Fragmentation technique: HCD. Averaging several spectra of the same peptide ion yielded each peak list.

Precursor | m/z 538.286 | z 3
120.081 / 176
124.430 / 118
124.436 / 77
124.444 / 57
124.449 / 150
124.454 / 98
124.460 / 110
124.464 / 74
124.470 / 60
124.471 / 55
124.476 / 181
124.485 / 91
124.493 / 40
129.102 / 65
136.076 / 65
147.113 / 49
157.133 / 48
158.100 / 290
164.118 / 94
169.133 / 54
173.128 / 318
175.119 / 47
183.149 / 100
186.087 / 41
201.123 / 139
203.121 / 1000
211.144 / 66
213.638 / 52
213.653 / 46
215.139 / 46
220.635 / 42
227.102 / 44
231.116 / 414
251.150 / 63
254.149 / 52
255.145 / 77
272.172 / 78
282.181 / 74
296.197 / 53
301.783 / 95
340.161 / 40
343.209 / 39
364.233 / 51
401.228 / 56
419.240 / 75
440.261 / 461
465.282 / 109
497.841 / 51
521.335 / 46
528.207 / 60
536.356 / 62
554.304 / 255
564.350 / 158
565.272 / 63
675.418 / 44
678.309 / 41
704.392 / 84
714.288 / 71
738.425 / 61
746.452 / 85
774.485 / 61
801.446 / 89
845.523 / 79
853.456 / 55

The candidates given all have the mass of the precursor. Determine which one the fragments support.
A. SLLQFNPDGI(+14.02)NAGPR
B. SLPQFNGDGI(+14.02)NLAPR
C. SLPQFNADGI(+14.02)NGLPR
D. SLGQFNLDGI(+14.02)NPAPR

Answer: D
Ion types: b and y; matched: 3 for A, 4 for B, 3 for C and 9 for D.

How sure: 0.99
Fragment ions:
  120.08 imm F
  173.13 a_2
  175.12 y_1
  201.12 b_2
  220.64 y_4²⁺
  255.15 y_2-NH3
  272.17 y_2
  343.21 y_3
  440.26 y_4
  554.30 y_5
  738.43 y_7
  853.46 y_8